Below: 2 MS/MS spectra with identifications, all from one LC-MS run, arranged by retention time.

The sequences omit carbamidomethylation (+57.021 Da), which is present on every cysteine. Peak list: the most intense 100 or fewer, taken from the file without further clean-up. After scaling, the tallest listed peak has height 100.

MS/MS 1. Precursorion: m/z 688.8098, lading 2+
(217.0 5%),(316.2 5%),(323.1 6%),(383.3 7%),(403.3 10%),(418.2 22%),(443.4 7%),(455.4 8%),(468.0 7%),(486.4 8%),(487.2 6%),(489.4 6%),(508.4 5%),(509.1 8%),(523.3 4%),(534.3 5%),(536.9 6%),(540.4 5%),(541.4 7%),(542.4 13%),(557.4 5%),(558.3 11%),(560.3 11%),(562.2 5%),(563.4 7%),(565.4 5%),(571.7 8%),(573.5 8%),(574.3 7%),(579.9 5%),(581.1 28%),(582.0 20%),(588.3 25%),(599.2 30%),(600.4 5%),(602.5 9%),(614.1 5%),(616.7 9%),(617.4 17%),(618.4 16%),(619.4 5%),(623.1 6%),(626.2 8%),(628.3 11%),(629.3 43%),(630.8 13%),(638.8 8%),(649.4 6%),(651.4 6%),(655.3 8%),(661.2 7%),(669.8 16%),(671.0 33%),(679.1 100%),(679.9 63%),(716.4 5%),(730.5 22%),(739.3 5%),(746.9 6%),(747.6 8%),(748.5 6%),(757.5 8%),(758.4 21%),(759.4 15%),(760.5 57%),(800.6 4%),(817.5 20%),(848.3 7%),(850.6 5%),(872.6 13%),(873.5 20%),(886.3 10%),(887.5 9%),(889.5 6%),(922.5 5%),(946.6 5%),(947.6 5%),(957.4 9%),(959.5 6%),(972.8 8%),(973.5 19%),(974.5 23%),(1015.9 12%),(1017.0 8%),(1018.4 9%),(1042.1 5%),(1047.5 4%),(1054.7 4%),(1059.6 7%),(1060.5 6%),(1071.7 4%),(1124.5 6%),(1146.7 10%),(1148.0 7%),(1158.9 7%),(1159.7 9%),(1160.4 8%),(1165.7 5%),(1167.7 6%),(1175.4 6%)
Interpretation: SEGETIMSSNMGK[Label:13C(6)] (confident)
Modified residues: a heavy SILAC label on K13
Precursor neutral mass: 1375.605 Da
Marked peaks: b4 (403.3); y4 (455.4); b5-H2O (486.4); y5 (542.4); y11++ (581.1); b6 (617.4); y6 (629.3); b7-H2O (730.5); y7 (760.5); b8-H2O (817.5); y8 (873.5); b9 (922.5); y9 (974.5); b11 (1167.7)

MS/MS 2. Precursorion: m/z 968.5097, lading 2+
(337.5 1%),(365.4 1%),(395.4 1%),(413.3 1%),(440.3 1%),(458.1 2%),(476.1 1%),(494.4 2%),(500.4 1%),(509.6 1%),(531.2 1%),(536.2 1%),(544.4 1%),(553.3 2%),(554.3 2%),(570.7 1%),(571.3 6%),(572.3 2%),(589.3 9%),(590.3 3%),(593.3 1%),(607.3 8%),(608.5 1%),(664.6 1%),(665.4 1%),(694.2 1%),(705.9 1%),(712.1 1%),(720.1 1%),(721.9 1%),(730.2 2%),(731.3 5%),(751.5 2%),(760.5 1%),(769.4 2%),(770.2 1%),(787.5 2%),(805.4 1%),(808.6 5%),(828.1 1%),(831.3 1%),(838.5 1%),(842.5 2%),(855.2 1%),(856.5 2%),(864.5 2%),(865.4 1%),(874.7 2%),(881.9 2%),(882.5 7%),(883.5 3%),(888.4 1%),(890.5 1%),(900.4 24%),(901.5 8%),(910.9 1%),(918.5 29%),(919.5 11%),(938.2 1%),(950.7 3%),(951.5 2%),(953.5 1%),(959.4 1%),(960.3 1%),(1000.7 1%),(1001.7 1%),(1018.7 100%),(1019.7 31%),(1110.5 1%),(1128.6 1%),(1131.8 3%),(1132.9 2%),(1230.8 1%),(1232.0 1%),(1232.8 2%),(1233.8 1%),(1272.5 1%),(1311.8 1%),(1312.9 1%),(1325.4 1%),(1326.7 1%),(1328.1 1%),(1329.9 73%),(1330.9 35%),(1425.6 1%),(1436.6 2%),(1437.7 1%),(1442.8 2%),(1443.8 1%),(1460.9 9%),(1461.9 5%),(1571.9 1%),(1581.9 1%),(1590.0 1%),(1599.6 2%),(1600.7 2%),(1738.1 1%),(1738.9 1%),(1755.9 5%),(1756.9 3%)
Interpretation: TSSAEMPTIPLGSAVEAIR[Label:13C(6)] (confident)
Modified residues: a heavy SILAC label on R19
Precursor neutral mass: 1935.005 Da
Marked peaks: b5-H2O (458.1); b6-H2O (589.3); b6 (607.3); y14++ (731.3); y7 (751.5); b8-H2O (787.5); y8 (808.6); y17++ (874.7); b9-H2O (900.4); b9-H2O M+1 (901.5); b9 (918.5); b9 M+1 (919.5); y10 (1018.7); y10 M+1 (1019.7); y11 (1131.8); y11 M+1 (1132.9); y13 (1329.9); y13 M+1 (1330.9); y14 (1460.9); y14 M+1 (1461.9); b18 (1755.9); b18 M+1 (1756.9)

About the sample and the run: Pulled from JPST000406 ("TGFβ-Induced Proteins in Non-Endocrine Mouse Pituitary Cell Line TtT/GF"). Species sampled: Mus musculus. The sample: strain: TtT/GF; material: cultured cells; silac mix: vehicle (light) and SB431542 TGFβ receptor I inhibitor (heavy); fraction: fraction 4. Protein cleavage by trypsin. Instrument used: LTQ Orbitrap. Fragment m/z values are accurate only to about 0.5.